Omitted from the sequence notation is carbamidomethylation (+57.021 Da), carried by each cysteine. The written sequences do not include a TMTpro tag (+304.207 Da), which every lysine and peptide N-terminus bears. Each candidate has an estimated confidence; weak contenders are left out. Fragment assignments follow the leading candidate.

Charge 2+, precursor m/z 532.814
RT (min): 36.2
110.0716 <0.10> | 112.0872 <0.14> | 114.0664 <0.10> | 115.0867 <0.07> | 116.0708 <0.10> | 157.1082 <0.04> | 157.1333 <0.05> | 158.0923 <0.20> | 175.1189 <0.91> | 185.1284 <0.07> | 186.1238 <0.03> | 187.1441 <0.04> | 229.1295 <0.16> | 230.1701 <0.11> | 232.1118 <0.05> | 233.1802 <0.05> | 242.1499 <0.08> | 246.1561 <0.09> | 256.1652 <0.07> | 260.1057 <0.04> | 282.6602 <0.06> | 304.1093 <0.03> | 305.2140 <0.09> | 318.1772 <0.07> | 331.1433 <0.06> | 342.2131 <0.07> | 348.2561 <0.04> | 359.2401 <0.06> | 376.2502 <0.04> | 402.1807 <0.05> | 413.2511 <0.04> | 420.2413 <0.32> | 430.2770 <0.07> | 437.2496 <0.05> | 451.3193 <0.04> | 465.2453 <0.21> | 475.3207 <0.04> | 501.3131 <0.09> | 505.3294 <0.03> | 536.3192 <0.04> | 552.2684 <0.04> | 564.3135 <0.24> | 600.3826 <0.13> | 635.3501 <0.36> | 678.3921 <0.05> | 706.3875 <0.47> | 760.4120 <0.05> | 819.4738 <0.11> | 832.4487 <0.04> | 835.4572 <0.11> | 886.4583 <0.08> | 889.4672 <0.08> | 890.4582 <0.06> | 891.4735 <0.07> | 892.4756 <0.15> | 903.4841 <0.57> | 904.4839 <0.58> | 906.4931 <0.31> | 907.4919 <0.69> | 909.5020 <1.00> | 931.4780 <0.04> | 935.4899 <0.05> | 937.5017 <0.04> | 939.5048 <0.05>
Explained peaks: y1 175.1189, y2 246.1561, y3 359.2401, y4 430.2770, y5 501.3131, y6 600.3826, b1 465.2453, b2 564.3135, b3 635.3501, b4 706.3875, b5 819.4738, y1-H2O 157.1082, y1-NH3 158.0923, y2-NH3 229.1295, y3-NH3 342.2131, y4-NH3 413.2511, a1 437.2496, a2 536.3192, a4 678.3921, int(VAA) 242.1499, int(AAL) 256.1652, immonium R-NH3 112.0872, intact tag 305.2140
Rank 1: CVAALAR - 0.99
Modifications: only the fixed ones
Molecular formula: C39[13C]7H82N12[15N]2O12S
Calculated monoisotopic mass: 1063.6133 Da
Explained intensity: 40%
Bonds covered: 6 of 6
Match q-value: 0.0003
Order not shown by the fragments: none

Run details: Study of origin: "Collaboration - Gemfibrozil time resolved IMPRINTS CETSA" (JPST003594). The sample analysed here came from Homo sapiens. Recorded for this sample: strain: PC3; fraction: 12. The protease used was trypsin. The mass spectrometer used was Q Exactive, with HCD as the fragmentation method.